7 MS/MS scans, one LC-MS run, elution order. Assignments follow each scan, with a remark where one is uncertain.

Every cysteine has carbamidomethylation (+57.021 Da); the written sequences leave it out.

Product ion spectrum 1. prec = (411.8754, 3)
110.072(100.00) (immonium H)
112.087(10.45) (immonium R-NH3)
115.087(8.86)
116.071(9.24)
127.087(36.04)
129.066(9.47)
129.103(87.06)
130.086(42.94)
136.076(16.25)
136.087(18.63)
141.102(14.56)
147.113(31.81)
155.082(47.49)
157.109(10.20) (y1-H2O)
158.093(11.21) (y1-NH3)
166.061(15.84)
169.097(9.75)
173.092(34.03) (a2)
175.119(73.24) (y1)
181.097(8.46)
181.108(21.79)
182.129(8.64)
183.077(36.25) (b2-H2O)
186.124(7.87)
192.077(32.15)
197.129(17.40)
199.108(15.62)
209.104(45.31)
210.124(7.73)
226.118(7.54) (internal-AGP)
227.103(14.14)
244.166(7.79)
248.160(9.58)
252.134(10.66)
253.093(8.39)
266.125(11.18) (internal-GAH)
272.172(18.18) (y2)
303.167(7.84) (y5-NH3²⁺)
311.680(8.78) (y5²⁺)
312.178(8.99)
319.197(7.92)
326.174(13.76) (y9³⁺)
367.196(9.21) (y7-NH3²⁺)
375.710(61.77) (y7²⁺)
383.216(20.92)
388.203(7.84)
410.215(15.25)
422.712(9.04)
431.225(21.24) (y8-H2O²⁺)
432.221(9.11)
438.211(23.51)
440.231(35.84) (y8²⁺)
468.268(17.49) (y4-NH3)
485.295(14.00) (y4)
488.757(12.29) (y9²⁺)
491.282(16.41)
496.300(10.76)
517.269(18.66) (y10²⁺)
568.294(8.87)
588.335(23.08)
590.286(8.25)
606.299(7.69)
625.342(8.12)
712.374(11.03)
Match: EAGPEGAHGRPR
Confidence: high, 99%
Next best: -
Modifications: none
Precursor error: +2.7 ppm
Residues the ladder does not order: E1-A2, G6-A7, G9-R10

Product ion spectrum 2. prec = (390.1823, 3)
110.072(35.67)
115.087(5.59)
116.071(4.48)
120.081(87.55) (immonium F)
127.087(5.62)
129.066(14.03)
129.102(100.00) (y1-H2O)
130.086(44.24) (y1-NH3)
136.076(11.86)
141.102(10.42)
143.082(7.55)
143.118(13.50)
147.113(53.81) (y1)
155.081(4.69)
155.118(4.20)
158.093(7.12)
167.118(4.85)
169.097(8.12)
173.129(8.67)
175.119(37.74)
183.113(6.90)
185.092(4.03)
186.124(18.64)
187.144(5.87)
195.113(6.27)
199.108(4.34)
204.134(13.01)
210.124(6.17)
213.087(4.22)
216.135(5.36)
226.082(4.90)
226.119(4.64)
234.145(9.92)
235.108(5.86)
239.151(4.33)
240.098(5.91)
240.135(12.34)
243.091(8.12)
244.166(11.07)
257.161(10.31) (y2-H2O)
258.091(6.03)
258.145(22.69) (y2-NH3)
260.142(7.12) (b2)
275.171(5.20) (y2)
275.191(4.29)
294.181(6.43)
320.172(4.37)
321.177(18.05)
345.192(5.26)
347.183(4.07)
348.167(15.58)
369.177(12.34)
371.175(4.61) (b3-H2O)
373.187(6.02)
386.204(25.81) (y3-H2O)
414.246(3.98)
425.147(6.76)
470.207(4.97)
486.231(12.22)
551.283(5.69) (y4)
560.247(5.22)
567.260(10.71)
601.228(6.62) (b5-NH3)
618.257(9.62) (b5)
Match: KMENDFEQK
Confidence: high, 98%
Next best: -
Modifications: none
Precursor error: +1.7 ppm
Residues the ladder does not order: K1-M2, E3-D5, F6-E7

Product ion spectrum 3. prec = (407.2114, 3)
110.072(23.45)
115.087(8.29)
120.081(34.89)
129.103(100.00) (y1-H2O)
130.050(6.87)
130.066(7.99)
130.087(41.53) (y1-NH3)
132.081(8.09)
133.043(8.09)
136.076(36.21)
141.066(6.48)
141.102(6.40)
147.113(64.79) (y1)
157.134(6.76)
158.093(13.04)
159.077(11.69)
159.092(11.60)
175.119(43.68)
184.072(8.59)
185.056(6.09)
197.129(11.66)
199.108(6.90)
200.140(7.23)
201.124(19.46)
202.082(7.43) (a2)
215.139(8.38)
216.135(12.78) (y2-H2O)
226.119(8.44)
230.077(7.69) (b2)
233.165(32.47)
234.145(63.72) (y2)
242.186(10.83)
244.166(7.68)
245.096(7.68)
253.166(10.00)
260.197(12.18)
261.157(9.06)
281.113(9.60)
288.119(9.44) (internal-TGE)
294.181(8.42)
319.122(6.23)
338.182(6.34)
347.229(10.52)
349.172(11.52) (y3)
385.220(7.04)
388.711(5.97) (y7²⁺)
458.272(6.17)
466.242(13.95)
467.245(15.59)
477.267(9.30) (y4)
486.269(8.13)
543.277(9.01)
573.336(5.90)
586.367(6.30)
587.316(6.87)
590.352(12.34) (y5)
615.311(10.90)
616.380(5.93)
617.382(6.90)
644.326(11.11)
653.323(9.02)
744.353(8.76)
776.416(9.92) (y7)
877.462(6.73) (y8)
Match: NDITGELKDSK
Confidence: high, 99%
Next best: -
Modifications: none
Precursor error: +2.6 ppm
Residues the ladder does not order: N1-D2, G5-E6

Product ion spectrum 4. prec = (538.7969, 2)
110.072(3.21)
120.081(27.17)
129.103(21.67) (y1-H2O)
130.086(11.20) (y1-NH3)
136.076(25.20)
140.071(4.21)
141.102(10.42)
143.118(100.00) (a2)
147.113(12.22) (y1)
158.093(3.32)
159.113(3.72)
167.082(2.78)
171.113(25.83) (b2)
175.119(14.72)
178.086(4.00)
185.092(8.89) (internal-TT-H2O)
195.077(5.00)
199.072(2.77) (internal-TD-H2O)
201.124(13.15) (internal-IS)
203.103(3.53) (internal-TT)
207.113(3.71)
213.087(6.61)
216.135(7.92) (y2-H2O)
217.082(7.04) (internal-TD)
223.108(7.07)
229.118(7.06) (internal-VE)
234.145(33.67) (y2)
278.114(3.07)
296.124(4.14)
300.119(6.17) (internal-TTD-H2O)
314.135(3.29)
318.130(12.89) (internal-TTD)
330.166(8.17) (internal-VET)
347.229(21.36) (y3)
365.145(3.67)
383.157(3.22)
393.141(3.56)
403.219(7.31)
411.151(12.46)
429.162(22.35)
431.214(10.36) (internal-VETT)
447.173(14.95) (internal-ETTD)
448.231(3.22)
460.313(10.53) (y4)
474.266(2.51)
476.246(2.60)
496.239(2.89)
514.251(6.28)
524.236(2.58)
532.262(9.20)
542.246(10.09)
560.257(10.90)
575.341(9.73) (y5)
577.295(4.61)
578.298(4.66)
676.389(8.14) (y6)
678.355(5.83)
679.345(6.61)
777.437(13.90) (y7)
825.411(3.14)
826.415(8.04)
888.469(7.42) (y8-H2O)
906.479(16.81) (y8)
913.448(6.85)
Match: AVETTDIISK
Confidence: high, 99%
Next best: -
Modifications: none
Precursor error: +2.9 ppm
Residues the ladder does not order: A1-V2

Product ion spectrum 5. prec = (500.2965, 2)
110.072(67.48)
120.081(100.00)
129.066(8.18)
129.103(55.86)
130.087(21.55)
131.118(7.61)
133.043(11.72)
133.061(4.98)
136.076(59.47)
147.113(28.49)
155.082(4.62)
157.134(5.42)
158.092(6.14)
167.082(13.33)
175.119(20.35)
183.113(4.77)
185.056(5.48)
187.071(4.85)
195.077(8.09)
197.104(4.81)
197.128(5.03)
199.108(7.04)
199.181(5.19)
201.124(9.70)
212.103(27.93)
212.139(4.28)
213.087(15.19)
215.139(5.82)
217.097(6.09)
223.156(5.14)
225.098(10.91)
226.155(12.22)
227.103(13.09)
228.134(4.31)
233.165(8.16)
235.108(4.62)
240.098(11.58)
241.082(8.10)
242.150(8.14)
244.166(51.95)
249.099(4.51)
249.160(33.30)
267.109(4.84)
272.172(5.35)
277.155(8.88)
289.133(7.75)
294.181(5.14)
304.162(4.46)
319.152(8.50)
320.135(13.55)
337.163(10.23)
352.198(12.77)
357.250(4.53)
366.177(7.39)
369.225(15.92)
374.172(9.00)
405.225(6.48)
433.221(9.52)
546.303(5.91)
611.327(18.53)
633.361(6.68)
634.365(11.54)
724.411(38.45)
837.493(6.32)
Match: unassigned

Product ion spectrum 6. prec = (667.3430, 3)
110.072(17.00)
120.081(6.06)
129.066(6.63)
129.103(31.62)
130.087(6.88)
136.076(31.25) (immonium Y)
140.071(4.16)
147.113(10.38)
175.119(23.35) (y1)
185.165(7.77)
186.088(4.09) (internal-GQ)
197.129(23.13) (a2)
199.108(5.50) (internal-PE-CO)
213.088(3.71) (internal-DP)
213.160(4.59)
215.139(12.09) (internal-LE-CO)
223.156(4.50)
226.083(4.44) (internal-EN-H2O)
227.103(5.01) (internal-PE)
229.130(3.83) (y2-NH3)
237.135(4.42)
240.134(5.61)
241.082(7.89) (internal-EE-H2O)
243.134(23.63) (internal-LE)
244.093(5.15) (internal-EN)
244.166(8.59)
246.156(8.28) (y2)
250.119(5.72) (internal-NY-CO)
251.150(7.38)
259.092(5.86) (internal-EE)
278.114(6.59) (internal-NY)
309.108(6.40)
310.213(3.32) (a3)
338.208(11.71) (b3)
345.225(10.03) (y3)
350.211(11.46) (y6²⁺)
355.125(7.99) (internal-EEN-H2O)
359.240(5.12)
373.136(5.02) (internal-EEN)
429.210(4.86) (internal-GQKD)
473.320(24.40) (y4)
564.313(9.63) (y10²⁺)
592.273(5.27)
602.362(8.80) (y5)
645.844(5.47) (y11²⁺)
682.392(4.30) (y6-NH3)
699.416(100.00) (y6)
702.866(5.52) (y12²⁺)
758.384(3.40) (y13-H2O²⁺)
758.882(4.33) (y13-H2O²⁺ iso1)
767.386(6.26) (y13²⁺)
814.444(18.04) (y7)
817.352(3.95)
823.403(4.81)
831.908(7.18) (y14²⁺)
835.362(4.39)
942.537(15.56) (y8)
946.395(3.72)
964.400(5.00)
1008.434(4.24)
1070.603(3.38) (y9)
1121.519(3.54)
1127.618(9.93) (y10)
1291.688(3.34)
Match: [Gln->pyro-Glu]-QILEENYGQKDPEKVAR
Confidence: high, 99%
Next best: -
Modifications: cyclisation to pyroglutamate on the N-terminus
Precursor error: +3.0 ppm
Residues the ladder does not order: Q1-L3

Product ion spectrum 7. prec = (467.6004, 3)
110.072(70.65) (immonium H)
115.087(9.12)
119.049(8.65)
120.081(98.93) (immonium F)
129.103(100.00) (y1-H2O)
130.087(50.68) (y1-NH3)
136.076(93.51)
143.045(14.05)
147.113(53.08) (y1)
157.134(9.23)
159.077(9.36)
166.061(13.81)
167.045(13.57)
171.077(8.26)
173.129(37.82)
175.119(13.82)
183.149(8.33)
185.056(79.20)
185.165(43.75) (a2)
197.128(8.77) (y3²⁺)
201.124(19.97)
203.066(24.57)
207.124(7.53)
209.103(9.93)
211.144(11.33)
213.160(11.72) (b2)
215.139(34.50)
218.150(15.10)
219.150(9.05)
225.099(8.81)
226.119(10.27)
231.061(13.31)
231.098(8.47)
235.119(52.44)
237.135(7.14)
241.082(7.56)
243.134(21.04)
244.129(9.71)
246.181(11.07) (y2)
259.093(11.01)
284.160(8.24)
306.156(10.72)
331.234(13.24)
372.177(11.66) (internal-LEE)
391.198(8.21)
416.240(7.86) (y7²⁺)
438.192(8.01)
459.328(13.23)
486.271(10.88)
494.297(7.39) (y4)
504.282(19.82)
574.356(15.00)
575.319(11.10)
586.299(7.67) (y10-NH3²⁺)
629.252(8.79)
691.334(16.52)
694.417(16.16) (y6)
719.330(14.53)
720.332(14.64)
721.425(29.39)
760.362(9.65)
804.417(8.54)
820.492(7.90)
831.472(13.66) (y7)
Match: VLEEVHSLTFVK
Confidence: high, 99%
Next best: -
Modifications: none
Precursor error: +5.9 ppm
Residues the ladder does not order: V1-L2, E3-V5, S7-L8

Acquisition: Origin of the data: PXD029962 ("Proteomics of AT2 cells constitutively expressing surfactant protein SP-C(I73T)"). This sample is of Mus musculus origin. Peptides were generated by digestion with trypsin. Acquisition details: instrument Q Exactive HF, fragmentation HCD.